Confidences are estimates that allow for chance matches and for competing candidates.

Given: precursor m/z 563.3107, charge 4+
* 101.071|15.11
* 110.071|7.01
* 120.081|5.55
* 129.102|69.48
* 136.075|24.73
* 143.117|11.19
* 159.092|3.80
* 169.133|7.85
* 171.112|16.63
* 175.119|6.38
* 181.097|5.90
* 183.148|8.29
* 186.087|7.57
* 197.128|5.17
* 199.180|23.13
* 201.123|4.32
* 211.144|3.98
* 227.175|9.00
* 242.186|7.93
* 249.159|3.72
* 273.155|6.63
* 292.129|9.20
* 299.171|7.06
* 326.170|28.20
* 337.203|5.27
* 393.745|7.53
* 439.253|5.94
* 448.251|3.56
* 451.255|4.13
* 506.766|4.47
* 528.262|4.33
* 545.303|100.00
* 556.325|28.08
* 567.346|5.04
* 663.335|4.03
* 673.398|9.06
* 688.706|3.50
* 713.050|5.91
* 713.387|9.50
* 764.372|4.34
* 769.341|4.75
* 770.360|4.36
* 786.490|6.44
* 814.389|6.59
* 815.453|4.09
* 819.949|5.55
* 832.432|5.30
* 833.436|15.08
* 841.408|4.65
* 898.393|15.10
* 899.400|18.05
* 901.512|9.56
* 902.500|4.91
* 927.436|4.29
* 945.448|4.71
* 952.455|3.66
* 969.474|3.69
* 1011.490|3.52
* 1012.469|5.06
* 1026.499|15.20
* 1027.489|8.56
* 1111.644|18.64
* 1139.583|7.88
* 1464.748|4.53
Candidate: LGQEAIHQYVPLDLKPSVSR (0.99)
PTMs: none
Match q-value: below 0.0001
Neutral mass: 2249.214 Da
Peak labels:
101.07	imm(Q)
110.07	imm(H)
136.08	imm(Y)
143.12	a2
169.13	internal-VP-CO
171.11	b2
175.12	y1
183.15	internal-PL-CO
186.09	internal-GQ
197.13	internal-VP
211.14	internal-PL
242.19	internal-LK
273.16	y5(2+)
292.13	internal-QY
299.17	b3
326.17	internal-PLD
337.20	y6(2+)
393.75	y7(2+)
439.25	internal-PLDL
448.25	y4
451.26	y8(2+)
545.30	y5
556.33	y10(2+)
567.35	internal-PLDLK
673.40	y6
713.05	y19(3+)
713.39	y19(3+)+i
819.95	y14(2+)
901.51	y8
1111.64	y10
1139.58	b10
1464.75	b13

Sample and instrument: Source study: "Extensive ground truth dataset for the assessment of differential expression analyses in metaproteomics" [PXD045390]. Cleavage enzyme: trypsin. Fragmentation by HCD; spectra measured on Orbitrap Exploris 480.